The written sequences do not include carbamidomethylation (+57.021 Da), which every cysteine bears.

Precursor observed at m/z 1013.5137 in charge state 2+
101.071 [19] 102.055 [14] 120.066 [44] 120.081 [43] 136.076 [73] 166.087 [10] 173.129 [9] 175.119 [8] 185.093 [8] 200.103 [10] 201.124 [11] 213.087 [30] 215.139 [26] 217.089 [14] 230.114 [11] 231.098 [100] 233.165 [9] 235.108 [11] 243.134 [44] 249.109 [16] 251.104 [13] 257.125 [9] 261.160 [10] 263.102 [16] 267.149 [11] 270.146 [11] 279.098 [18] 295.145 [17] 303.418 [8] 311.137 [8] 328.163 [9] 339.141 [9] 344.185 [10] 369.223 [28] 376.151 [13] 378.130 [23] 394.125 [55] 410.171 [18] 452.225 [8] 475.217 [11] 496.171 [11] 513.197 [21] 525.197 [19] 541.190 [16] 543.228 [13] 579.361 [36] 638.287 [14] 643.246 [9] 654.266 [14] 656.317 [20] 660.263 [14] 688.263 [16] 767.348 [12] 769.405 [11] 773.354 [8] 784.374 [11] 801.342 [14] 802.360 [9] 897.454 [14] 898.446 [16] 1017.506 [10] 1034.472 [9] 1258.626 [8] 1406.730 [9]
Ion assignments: none
Candidates: none found
Precursor neutral mass: 2025.013 Da

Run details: Peptides were generated by digestion with trypsin. Fragmentation: HCD.